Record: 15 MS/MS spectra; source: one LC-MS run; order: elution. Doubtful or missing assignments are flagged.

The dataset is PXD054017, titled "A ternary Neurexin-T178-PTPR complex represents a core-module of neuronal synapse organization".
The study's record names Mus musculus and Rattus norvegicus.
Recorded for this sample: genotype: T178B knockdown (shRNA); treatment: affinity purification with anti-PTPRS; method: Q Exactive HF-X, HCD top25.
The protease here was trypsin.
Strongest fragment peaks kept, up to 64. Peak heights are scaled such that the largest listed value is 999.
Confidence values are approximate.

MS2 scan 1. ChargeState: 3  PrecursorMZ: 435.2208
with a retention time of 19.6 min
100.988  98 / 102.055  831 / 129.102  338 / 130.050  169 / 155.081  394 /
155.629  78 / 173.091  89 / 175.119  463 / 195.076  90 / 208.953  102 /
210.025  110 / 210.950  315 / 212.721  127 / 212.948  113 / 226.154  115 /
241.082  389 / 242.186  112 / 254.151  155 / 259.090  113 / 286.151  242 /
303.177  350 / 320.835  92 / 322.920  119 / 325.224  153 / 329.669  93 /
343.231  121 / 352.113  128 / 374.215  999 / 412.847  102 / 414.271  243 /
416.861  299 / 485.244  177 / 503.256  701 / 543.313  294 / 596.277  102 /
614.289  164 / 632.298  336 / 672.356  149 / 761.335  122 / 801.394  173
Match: KLTAEEEEAQR (0.99)
PTMs: none
Mass error: -0.8 ppm
Intensity explained: 71%
Bonds covered: 9 of 10
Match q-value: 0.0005
Identified fragments:
E immonium	102.055
internal-TA-H2O	155.081
internal-TA	173.091
y1	175.119
internal-EE-H2O	241.082
b2	242.186
internal-EE	259.090
y2-NH3	286.151
y2	303.177
b3-H2O	325.224
b3	343.231
y3	374.215
b4	414.271
y4-H2O	485.244
y4	503.256
b5	543.313
y5-H2O	614.289
y5	632.298
b6	672.356
y6	761.335
b7	801.394

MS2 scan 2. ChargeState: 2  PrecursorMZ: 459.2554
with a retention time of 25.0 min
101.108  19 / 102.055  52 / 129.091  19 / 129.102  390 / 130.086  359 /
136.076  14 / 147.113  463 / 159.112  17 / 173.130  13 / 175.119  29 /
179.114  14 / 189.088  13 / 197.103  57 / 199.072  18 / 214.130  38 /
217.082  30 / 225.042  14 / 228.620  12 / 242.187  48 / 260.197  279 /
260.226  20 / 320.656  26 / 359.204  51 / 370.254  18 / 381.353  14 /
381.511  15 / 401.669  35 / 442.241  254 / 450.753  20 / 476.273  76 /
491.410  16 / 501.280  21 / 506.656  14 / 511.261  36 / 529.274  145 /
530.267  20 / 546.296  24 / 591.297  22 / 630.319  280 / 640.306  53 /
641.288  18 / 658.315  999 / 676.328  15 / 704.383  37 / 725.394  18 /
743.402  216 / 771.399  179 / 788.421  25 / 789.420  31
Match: GRLDSELK (0.99)
PTMs: none
Mass error: -1.7 ppm
Intensity explained: 90%
Bonds covered: 6 of 7
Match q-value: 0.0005
Identified fragments:
K immonium	101.108
E immonium	102.055
y1-H2O	129.102
y1-NH3	130.086
y1	147.113
internal-SE-CO	189.088
b2-NH3	197.103
internal-SE-H2O	199.072
b2	214.130
internal-SE	217.082
y2-H2O	242.187
y2	260.197
b6-H2O²⁺	320.656
b4	442.241
y4	476.273
a5	501.280
b5-H2O	511.261
b5	529.274
y5	591.297
a6	630.319
b6-H2O	640.306
b6-NH3	641.288
b6	658.315
y6	704.383
a7	743.402
b7	771.399

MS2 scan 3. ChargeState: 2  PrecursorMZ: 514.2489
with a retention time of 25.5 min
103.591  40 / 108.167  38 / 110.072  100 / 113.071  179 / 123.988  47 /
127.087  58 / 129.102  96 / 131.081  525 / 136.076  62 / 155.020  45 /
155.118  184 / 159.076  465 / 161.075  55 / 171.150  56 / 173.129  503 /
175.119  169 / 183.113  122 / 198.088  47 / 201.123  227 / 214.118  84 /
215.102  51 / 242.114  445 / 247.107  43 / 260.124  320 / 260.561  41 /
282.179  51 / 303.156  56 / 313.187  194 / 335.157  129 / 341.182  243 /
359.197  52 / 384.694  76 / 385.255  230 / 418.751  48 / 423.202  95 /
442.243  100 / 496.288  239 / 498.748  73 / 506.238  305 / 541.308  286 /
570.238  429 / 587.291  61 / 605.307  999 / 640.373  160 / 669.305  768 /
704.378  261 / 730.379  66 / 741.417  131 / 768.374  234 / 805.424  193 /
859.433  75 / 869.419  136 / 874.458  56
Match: SATVVM[Oxidation]M[Oxidation]TR (0.99)
PTMs: oxidation on M6 and oxidation on M7
Mass error: -0.5 ppm
Intensity explained: 69%
Bonds covered: 6 of 8
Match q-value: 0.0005
Identified fragments:
a2	131.081
b2	159.076
internal-TV-CO	173.129
y1	175.119
internal-TV-H2O	183.113
internal-TV	201.123
b3-H2O	242.114
b3	260.124
y5-CH4SO²⁺	303.156
y5²⁺	335.157
b4-H2O	341.182
y6²⁺	384.694
y3	423.202
y4-CH4SO	506.238
y4	570.238
b6-H2O	587.291
y5-CH4SO	605.307
y5	669.305
y6-CH4SO	704.378
y6	768.374
y7-CH4SO	805.424
y7	869.419

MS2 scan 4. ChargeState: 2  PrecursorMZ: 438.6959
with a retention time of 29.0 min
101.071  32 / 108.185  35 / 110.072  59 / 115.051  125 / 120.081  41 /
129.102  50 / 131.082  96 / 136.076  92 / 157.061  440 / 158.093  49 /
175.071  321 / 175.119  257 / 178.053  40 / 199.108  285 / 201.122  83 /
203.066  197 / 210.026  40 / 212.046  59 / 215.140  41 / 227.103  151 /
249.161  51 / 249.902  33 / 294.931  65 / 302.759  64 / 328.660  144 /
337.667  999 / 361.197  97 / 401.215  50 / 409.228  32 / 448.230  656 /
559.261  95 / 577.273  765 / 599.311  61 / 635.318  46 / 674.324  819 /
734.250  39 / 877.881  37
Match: SDPESWR (0.99)
PTMs: none
Mass error: -0.1 ppm
Intensity explained: 74%
Bonds covered: 5 of 6
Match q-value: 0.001
Identified fragments:
y1-NH3	158.093
a2	175.071
y1	175.119
internal-PE-CO	199.108
b2	203.066
internal-PE	227.103
y5-H2O²⁺	328.660
y5²⁺	337.667
y2	361.197
y3	448.230
y4-H2O	559.261
y4	577.273
y5	674.324

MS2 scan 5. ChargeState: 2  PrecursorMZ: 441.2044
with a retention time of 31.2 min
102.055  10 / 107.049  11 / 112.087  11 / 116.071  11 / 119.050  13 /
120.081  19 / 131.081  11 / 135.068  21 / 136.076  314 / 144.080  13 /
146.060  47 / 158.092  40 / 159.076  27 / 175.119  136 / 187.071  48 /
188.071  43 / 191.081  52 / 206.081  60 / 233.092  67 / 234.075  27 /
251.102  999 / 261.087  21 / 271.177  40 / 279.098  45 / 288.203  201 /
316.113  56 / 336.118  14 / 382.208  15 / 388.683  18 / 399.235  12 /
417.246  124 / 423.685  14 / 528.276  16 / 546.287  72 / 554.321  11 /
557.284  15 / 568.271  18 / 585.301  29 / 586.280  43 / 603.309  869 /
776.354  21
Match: DYGEELR (0.99)
PTMs: none
Mass error: +1.8 ppm
Intensity explained: 86%
Bonds covered: 5 of 6
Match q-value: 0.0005
Identified fragments:
E immonium	102.055
R-NH3 immonium	112.087
Y immonium	136.076
y1-NH3	158.092
internal-GE-CO	159.076
y1	175.119
internal-GE	187.071
a2	251.102
b2-H2O	261.087
y2-NH3	271.177
b2	279.098
y2	288.203
internal-GEE	316.113
b3	336.118
y3-H2O	399.235
y3	417.246
y4-H2O	528.276
y4	546.287
y5-H2O	585.301
y5-NH3	586.280
y5	603.309

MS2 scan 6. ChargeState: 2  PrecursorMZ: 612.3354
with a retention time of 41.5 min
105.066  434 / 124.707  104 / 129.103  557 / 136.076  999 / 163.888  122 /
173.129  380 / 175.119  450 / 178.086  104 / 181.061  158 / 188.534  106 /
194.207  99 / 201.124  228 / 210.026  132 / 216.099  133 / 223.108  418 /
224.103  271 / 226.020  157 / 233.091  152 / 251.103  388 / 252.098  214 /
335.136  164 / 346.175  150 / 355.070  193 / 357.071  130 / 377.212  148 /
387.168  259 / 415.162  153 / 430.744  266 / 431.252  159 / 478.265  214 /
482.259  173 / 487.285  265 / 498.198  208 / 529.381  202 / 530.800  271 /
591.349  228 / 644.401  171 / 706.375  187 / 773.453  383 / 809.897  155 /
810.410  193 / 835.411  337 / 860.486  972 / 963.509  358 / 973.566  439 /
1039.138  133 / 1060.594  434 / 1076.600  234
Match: YSLSEDKLIR (0.99)
PTMs: none
Mass error: +0.4 ppm
Intensity explained: 51%
Bonds covered: 7 of 9
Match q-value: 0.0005
Identified fragments:
Y immonium	136.076
internal-SL-CO	173.129
y1	175.119
internal-SL	201.124
a2	223.108
b2-H2O	233.091
b2	251.103
b3-H2O	346.175
y7²⁺	430.744
y8²⁺	487.285
y4	529.381
y9²⁺	530.800
y5	644.401
y6	773.453
y7	860.486
y8	973.566
y9	1060.594

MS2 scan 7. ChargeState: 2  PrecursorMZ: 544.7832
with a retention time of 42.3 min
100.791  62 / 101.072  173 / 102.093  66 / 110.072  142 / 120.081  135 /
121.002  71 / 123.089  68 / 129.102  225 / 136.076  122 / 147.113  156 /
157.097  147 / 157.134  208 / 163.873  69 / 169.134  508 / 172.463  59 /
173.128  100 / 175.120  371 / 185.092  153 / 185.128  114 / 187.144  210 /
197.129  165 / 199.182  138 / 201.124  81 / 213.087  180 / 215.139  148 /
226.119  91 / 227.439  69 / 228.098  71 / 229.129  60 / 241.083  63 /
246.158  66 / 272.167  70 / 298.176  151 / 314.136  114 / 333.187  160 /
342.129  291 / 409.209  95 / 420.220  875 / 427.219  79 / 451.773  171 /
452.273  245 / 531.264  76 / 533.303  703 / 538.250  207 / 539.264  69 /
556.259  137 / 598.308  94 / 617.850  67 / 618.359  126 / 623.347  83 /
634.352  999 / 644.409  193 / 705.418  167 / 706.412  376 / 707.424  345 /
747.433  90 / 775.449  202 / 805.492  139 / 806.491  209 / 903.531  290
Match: [Gln->pyro-Glu]-QETLTISSAR (0.99)
PTMs: cyclisation to pyroglutamate on the N-terminus
Mass error: +0.8 ppm
Intensity explained: 40%
Bonds covered: 8 of 9
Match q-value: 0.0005
Identified fragments:
Q immonium	101.072
y1	175.120
a2	213.087
y2-NH3	229.129
b2	241.083
y2	246.158
a3	314.136
y3	333.187
b3	342.129
y4	420.220
y5	533.303
b5-H2O	538.250
b5	556.259
y6	634.352
y7	747.433

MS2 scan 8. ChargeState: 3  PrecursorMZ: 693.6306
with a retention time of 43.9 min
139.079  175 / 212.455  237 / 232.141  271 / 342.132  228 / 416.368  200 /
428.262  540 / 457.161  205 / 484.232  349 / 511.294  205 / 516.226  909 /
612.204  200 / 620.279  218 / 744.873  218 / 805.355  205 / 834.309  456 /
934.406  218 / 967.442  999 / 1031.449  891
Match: WM[Oxidation]QGAEDLTPEDDM[Oxidation]PVGR (0.90)
PTMs: oxidation on M2 and oxidation on M14
Mass error: -1.0 ppm
Intensity explained: 64%
Bonds covered: 6 of 17
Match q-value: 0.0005
Identified fragments:
y2	232.141
internal-PED	342.132
y4	428.262
internal-PEDD	457.161
y9-CH4SO²⁺	484.232
y9²⁺	516.226
y7	805.355
b7	834.309
y8	934.406
y9	1031.449

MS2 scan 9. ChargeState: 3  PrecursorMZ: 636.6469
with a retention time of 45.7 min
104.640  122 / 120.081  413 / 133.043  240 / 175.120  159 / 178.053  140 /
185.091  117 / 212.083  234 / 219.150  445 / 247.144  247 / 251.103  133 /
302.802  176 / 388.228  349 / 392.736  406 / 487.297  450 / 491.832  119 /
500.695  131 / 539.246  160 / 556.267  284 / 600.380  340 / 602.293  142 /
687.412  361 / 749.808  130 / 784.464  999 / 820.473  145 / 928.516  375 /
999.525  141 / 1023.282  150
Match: FVTDQSAC[Carbamidomethyl]AGSPSLVAAAR (0.90)
PTMs: carbamidomethylation on C8
Mass error: -1.0 ppm
Intensity explained: 69%
Bonds covered: 8 of 18
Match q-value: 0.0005
Identified fragments:
F immonium	120.081
C(cam) immonium	133.043
y1	175.120
internal-SP	185.091
a2	219.150
b2	247.144
y4	388.228
y8²⁺	392.736
y5	487.297
y6	600.380
y7	687.412
y8	784.464
y10	928.516

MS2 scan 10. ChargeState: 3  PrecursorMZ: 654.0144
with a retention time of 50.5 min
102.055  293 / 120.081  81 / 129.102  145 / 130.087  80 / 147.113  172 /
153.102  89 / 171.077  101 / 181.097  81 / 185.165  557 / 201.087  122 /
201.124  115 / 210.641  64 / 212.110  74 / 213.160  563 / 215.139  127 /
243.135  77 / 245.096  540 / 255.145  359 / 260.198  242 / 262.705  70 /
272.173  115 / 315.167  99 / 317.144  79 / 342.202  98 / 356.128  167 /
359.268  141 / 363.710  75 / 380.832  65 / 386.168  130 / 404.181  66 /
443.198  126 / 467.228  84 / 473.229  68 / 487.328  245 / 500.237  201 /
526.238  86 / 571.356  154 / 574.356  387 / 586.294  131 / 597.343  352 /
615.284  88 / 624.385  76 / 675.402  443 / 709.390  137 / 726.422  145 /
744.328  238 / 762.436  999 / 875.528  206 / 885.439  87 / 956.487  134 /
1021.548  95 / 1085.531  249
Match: VLEPM[Oxidation]PTTAEISTSGAVLK (0.99)
PTMs: oxidation on M5
Mass error: -1.1 ppm
Intensity explained: 69%
Bonds covered: 13 of 18
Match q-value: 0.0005
Identified fragments:
E immonium	102.055
y1-H2O	129.102
y1-NH3	130.087
y1	147.113
a2	185.165
internal-AE	201.087
internal-IS	201.124
b2	213.160
internal-LE-CO	215.139
internal-LE	243.135
internal-PM[Oxidation]	245.096
y2	260.198
internal-SGAV	315.167
internal-TSGA	317.144
b3	342.202
y3	359.268
internal-PM[Oxidation]PT	443.198
y5	487.328
internal-PTTAE	500.237
y6	574.356
b5	586.294
internal-PM[Oxidation]PTTA	615.284
y7	675.402
y8	762.436
y9	875.528
b8	885.439
b9	956.487
b10	1085.531

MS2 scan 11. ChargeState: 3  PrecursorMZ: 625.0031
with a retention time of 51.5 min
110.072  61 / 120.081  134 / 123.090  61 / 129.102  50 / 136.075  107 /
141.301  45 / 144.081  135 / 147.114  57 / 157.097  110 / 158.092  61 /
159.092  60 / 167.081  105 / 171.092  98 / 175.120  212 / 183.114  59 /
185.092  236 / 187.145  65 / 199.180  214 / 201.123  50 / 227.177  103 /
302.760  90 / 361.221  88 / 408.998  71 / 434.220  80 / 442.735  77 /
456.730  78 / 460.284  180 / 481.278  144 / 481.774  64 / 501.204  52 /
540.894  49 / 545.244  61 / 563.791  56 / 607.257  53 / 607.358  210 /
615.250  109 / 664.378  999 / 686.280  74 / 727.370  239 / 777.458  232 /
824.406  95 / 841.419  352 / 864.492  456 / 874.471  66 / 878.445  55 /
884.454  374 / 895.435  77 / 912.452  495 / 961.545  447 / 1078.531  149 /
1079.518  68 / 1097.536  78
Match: LIDRNDNAPSIGFVSVR (0.99)
PTMs: none
Mass error: +1.1 ppm
Intensity explained: 78%
Bonds covered: 11 of 16
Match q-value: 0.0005
Identified fragments:
F immonium	120.081
internal-PS-CO	157.097
y1-NH3	158.092
internal-PS-H2O	167.081
y1	175.120
internal-SI-H2O	183.114
internal-PS	185.092
a2	199.180
internal-SI	201.123
b2	227.177
y3	361.221
b8²⁺	456.730
y4	460.284
y9²⁺	481.278
internal-DRND	501.204
y5	607.358
y6	664.378
b6	727.370
y7	777.458
b7-NH3	824.406
b7	841.419
y8	864.492
a8	884.454
b8-NH3	895.435
b8	912.452
y9	961.545
b10-H2O	1078.531
b10-NH3	1079.518

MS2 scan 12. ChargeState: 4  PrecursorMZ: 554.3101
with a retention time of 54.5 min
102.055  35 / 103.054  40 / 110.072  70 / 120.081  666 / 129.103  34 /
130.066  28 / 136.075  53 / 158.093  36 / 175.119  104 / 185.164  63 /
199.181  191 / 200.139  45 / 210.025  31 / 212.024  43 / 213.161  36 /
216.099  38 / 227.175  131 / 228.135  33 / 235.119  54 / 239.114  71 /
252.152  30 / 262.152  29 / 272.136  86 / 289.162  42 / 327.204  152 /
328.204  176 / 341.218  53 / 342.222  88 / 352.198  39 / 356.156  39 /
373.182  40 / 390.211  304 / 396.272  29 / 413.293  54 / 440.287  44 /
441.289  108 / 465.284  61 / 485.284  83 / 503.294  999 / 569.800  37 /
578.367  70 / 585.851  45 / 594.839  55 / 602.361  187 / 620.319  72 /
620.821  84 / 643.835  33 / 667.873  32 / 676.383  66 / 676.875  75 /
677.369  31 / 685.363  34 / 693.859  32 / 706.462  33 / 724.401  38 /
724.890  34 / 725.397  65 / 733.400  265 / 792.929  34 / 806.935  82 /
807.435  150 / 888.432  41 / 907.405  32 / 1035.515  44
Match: LITHLKPHTFYNFVLTNR (0.99)
PTMs: none
Mass error: +0.2 ppm
Intensity explained: 71%
Bonds covered: 11 of 17
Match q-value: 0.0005
Identified fragments:
H immonium	110.072
F immonium	120.081
Y immonium	136.075
y1-NH3	158.093
y1	175.119
internal-VL-CO	185.164
a2	199.181
internal-VL	213.161
internal-TN	216.099
b2	227.175
internal-PH	235.119
internal-TH	239.114
y4²⁺	252.152
y2-NH3	272.136
y2	289.162
internal-ITH	352.198
y3-NH3	373.182
y3	390.211
b4	465.284
y4-H2O	485.284
y4	503.294
b5	578.367
b10-H2O²⁺	585.851
y5	602.361
b11-NH3²⁺	667.873
b11²⁺	676.383
b6	706.462
b12-H2O²⁺	724.401
b12-NH3²⁺	724.890
b12²⁺	733.400
b13²⁺	806.935
b13²⁺+i	807.435

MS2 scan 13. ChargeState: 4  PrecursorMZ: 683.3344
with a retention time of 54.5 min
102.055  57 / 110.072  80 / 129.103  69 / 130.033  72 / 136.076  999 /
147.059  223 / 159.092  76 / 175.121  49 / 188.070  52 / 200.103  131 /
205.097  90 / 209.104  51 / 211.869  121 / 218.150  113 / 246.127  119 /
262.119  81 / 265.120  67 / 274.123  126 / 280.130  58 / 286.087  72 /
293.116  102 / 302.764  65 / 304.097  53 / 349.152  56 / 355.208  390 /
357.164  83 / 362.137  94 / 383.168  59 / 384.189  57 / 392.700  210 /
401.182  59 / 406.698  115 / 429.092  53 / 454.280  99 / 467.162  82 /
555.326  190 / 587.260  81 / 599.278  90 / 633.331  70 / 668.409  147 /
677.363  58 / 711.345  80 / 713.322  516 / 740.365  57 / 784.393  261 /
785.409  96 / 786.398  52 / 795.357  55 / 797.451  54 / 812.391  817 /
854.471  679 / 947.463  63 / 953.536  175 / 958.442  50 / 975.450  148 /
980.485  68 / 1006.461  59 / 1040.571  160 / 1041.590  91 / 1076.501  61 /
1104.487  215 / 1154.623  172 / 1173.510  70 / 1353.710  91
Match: TPRDENVYEC[Carbamidomethyl]VAQNSVGEITIHAK (0.90)
PTMs: carbamidomethylation on C10
Mass error: +0.2 ppm
Intensity explained: 51%
Bonds covered: 7 of 23
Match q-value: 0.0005
Identified fragments:
E immonium	102.055
H immonium	110.072
y1-H2O	129.103
Y immonium	136.076
internal-AQ	200.103
internal-HA	209.104
y2	218.150
internal-YE-CO	265.120
internal-YE	293.116
b3	355.208
b6²⁺	357.164
b7²⁺	406.698
b5	599.278
y19³⁺	711.345
b6	713.322
a7	784.393
b7-NH3	795.357
b7	812.391
a8	947.463
b8	975.450
a9	1076.501
b9	1104.487

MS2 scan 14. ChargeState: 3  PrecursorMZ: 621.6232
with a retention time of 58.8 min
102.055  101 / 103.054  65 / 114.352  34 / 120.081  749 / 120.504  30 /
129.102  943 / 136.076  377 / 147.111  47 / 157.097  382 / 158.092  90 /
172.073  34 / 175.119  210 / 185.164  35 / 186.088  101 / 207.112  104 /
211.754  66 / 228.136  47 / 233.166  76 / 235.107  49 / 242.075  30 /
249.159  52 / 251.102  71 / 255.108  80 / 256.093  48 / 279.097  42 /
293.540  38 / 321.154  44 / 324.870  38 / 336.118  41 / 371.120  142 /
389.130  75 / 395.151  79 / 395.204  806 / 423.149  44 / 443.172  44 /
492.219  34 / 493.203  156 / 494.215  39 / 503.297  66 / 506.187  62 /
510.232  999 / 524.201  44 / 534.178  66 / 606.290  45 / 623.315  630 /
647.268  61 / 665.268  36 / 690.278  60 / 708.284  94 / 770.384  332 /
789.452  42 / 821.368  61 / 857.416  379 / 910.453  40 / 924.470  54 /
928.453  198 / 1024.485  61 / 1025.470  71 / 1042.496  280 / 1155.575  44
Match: GVEGSDYINASFIDGYR (0.50); or GVEGSDYINASFLDGYR (0.50)
The sequence fits with Ile and with Leu.
Identified fragments (top candidate):
E immonium	102.055
F immonium	120.081
a2	129.102
Y immonium	136.076
b2	157.097
y1-NH3	158.092
y1	175.119
internal-NA	186.088
internal-SF-CO	207.112
internal-IN	228.136
internal-SF	235.107
internal-DY-CO	251.102
internal-DY	279.097
y2-NH3	321.154
internal-DGY	336.118
internal-EGSD	389.130
y3	395.204
internal-GSDY	423.149
y4-H2O	492.219
y4-NH3	493.203
y4	510.232
y5-NH3	606.290
y5	623.315
b7-H2O	690.278
b7	708.284
y6	770.384
b8	821.368
y7	857.416
y8	928.453
y9-H2O	1024.485
y9-NH3	1025.470
y9	1042.496
y10	1155.575

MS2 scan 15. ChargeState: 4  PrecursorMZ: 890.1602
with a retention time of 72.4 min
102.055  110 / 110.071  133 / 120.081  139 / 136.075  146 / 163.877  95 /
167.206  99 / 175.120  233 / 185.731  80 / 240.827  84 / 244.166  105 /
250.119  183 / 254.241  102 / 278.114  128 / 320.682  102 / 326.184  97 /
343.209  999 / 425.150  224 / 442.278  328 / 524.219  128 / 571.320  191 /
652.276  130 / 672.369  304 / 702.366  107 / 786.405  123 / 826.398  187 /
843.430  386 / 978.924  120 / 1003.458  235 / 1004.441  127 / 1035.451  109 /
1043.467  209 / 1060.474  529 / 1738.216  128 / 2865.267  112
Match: NYM[Oxidation]VQTEDQYSFIHEALLEAVGC[Carbamidomethyl]GNTEVPAR (0.90)
PTMs: oxidation on M3 and carbamidomethylation on C23
Mass error: -3.4 ppm
Intensity explained: 79%
Bonds covered: 14 of 30
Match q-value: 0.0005
Identified fragments:
E immonium	102.055
H immonium	110.071
F immonium	120.081
Y immonium	136.075
y1	175.120
a2	250.119
b2	278.114
y3-NH3	326.184
y3	343.209
b3	425.150
y4	442.278
b4	524.219
y5	571.320
b5	652.276
y6	672.369
y7	786.405
y8-NH3	826.398
y8	843.430
y9	1003.458
b17²⁺	1043.467
y10	1060.474